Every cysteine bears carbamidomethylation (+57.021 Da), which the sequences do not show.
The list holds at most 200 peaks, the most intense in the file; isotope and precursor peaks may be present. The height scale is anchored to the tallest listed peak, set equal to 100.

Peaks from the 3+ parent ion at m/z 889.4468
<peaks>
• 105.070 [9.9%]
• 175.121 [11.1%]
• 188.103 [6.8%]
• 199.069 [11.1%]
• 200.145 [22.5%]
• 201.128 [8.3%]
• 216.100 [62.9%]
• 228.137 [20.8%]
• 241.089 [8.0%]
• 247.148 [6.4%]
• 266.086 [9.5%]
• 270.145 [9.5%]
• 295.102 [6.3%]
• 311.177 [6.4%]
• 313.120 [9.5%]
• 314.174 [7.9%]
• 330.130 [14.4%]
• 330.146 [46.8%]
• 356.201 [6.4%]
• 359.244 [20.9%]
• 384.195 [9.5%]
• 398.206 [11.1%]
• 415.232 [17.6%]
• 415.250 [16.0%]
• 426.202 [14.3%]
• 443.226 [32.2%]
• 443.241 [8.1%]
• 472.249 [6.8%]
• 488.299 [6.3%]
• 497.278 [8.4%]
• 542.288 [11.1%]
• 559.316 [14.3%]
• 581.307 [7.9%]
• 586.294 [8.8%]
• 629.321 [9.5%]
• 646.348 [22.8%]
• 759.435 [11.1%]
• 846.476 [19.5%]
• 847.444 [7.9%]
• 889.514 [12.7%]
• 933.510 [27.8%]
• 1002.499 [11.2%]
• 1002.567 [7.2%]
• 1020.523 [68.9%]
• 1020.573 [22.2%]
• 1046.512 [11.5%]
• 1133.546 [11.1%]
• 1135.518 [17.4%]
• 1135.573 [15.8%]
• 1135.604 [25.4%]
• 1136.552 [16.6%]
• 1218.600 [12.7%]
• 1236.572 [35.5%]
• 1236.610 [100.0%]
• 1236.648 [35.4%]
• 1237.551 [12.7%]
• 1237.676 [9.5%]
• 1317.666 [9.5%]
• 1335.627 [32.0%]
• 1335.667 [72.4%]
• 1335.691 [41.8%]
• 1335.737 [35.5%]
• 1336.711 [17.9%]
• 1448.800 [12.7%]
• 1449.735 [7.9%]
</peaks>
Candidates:
1. IDDIFERSQNIVTDSSSLSAEAIR | fairly high, 90%
Share of listed intensity explained: 42% | Backbone bonds with an ion: 11 of 23 | Protein: Spectrin beta chain, non-erythrocytic 1 (SPTBN1, Q01082) | Position in protein: 1541-1564 | Species: Homo sapiens | Neutral mass: 2665.319 Da | Order taken from the database: I1-I11, A20-E21, A22-I23
Fragment ions: 175.12 = y1, 201.13 = a2, 314.17 = int EAI, 359.24 = y3, 415.23 = y8-17^2, 443.23 = int SQNI, 542.29 = y5-17, 559.32 = y5, 586.29 = b5-18, 629.32 = y6-17, 646.35 = y6, 759.44 = y7, 846.48 = y8, 933.51 = y9, 1002.50 = b18-17^2, 1020.52 = y10, 1135.57 = y11, 1218.60 = y12-18, 1236.61 = y12, 1317.67 = y13-18, 1335.67 = y13

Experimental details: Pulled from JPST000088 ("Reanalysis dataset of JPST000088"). The sample material stems from Homo sapiens. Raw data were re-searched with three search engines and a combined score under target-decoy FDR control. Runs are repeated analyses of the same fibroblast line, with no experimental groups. Proteins were subjected to digestion with trypsin. Analysis was carried out on TripleTOF 5600.